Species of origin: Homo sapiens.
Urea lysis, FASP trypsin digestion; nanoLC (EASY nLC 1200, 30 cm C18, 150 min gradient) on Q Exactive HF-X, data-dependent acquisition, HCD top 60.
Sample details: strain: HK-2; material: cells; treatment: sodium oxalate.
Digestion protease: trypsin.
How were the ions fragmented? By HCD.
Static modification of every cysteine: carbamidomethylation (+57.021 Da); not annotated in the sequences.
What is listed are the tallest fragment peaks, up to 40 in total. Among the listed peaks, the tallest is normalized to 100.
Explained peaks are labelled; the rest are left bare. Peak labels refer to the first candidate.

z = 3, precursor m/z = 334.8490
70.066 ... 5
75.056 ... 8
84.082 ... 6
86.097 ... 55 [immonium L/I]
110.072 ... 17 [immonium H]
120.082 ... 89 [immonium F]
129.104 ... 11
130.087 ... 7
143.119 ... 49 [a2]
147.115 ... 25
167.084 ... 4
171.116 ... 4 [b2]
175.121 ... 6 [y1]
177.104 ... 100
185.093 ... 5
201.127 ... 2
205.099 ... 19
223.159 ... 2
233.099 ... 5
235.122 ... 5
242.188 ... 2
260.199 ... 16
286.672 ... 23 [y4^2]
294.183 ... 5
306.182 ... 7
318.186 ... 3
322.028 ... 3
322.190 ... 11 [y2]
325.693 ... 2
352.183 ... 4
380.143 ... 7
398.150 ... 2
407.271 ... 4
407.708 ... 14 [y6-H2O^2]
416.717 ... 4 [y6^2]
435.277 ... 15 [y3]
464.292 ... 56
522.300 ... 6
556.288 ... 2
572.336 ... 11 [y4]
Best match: GIEMHLFR (confidence 99%)
PTMs: none
Chemical formula: C45H71N13O11S
Theoretical neutral mass: 1001.5117 Da
Precursor error: +13.4 ppm
Share of listed intensity explained: 48%
Backbone bonds with an ion: 5 of 7
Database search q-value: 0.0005
Source protein: Beta-2-syntrophin (SNTB2, Q13425)
Protein positions: 411-418
Protein's organism: Homo sapiens
Measured neutral mass: 1001.525 Da
Residues the ladder does not order: G1-I2, E3-M4